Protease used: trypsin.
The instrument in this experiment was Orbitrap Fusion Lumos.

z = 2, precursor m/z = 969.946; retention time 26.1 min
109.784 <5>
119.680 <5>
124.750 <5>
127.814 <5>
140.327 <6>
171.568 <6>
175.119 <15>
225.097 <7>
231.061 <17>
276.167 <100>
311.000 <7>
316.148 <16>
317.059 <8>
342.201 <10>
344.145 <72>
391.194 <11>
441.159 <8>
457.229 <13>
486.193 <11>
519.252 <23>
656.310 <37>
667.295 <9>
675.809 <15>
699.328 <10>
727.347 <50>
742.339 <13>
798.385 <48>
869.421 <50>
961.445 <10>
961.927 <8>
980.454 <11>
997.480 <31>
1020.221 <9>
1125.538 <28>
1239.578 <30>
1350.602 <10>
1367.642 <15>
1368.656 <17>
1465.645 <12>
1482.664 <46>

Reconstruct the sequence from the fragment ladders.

Given a precursor m/z of 969.946 and a charge of 2+, the neutral mass equals 1937.877 Da.

y series, read from the C-terminus, beginning at water plus a proton (19.018):
y1 175.119: +156.101 = R
y2 276.167: +101.048 = T
y3 391.194: +115.027 = D
y4 519.252: +128.058 = Q
y5 656.310: +137.058 = H
y6 727.347: +71.037 = A
y7 798.385: +71.038 = A
y8 869.421: +71.036 = A
y9 997.480: +128.059 = Q
y10 1125.538: +128.058 = Q
y11 1239.578: +114.040 = N
y12 1367.642: +128.064 = Q
y13 1482.664: +115.022 = D
Remaining mass between the last y ion and MH+: 456.22 = a gap that this step does not resolve

For the b series, read from the N-terminus and start from a proton (1.007):
b2 231.061: +230.054 = tentatively D + D
b3 344.145: +113.084 = L/I
b4 457.229: +113.084 = L/I

The steps fix [gap 230.054]LLDQNQQAAAHQDTR, where a mass stands for residues that they leave open. L stands for leucine or isoleucine, which have the same mass.

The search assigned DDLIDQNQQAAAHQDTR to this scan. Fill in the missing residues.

Gap 230.054 -> DD (230.054)
Its calculated mass is 1937.883 Da, and the precursor gives 1937.877.

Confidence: confident
Assigned peaks: {"175.119": "y1", "231.061": "b2", "276.167": "y2", "316.148": "a3", "342.201": "DLI internal", "344.145": "b3", "391.194": "y3", "457.229": "b4", "486.193": "DQNQ internal", "519.252": "y4", "656.310": "y5", "675.809": "y12-17^2", "727.347": "y6", "798.385": "y7", "869.421": "y8", "980.454": "y9-17", "997.480": "y9", "1125.538": "y10", "1239.578": "y11", "1350.602": "y12-17", "1367.642": "y12", "1368.656": "y12 M+1", "1465.645": "y13-17", "1482.664": "y13"}